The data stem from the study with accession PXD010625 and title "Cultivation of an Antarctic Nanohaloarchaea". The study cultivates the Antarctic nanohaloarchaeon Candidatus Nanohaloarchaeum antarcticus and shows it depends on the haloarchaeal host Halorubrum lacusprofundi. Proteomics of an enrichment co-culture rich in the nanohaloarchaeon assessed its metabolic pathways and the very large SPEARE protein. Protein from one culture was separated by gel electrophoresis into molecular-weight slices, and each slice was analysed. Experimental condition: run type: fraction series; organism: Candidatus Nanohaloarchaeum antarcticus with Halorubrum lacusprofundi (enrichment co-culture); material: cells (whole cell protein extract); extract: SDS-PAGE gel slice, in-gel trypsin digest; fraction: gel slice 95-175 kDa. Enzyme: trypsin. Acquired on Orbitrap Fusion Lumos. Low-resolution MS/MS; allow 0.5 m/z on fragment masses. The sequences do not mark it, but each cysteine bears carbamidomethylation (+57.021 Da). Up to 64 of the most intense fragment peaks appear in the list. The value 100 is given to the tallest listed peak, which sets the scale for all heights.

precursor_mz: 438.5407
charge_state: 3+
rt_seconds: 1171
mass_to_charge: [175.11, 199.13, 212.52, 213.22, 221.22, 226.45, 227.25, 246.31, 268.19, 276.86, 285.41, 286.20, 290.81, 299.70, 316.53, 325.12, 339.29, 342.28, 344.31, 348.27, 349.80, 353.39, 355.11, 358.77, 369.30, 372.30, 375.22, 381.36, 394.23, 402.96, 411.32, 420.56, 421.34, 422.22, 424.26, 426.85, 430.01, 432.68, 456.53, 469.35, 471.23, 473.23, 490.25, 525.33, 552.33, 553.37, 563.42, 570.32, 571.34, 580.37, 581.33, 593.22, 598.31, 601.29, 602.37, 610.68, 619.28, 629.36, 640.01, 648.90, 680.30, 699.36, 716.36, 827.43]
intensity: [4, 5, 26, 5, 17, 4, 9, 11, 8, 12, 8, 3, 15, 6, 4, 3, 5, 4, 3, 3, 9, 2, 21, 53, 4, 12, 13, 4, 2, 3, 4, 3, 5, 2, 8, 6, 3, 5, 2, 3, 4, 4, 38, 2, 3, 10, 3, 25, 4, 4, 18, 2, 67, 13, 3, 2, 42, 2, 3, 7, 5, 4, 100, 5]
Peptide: QRSPEPEDEAR
Confidence in the match: 99%
Mods: none
Mass error: -0.4 ppm
Bond coverage: 8 of 10
Measured neutral mass: 1312.600 Da
Peak labels: 175.11 y1 | 246.31 y2 | 375.22 y3 | 490.25 y4 | 619.28 y5 | 716.36 y6 | 358.77 y6++ | 372.30 b3 | 469.35 b4 | 598.31 b5 | 299.70 b5++ | 348.27 b6++ | 570.32 b10++ | 473.23 y4-NH3 | 601.29 y5-H2O | 349.80 y6-H2O++ | 268.19 b2-NH3 | 355.11 b3-NH3 | 581.33 b5-NH3 | 290.81 b5-H2O++ | 344.31 a3 | 602.37 y5-H2O isotope